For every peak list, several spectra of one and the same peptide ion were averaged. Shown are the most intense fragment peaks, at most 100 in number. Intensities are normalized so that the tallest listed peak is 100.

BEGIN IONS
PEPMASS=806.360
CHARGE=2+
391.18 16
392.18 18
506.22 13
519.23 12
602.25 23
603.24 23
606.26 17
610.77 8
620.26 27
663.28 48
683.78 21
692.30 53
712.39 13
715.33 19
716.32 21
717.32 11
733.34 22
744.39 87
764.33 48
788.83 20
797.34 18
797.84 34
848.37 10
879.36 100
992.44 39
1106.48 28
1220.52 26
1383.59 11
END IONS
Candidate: EVYNNLDTGSQDEK
ID confidence: very strong, 99%
Other contenders: n/a
Modifications: none
Molecular formula: C66H102N18O29
Calculated mass: 1610.7060 Da
Explained intensity: 85%
Bonds covered: 10 of 13
Residues the ladder does not order: E1-V2, D12-K14
Peak assignments:
mz,ion
391.18,y3
392.18,b3
506.22,b4
519.23,y4
602.25,b5-H2O
603.24,b5-NH3
606.26,y5
610.77,y11^2
620.26,b5
663.28,y6
683.78,y12-NH3^2
692.30,y12^2
715.33,b6-H2O
716.32,b6-NH3
717.32,b6-NH3 M+1
733.34,b6
764.33,y7
797.34,p-H2O^2
797.84,p-NH3^2
848.37,b7
879.36,y8
992.44,y9
1106.48,y10
1220.52,y11
1383.59,y12

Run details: The biological source of the sample is Zea mays. The fragmentation method was CID.